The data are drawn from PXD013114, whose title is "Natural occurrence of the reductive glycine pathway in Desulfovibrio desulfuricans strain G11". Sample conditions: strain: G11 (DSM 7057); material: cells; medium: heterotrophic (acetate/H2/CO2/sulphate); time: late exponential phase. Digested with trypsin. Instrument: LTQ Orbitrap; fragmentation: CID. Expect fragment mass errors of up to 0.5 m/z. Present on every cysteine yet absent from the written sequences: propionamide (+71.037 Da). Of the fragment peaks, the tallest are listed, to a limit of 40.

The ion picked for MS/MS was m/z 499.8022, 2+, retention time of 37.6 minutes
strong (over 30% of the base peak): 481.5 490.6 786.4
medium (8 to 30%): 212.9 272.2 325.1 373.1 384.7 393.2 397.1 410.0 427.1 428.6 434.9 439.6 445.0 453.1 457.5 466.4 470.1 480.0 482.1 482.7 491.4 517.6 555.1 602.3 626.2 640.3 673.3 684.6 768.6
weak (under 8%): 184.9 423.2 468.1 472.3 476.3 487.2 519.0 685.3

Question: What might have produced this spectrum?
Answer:
1. LVLATGATPR, near certain

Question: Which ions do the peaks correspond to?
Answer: p-H2O^2 = 490.6 | y8 = 786.4 | b2 = 212.9 | y6 = 602.3 | y3 = 373.1 | b4 = 397.1 | y7 = 673.3 | b7 = 626.2 | y4-NH3 = 427.1 | b6 = 555.1 | y2 = 272.2 | a2 = 184.9

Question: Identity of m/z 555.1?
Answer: Assignment for m/z 555.1: b6, i.e. the first 6 residues (LVLATG), charge 1+.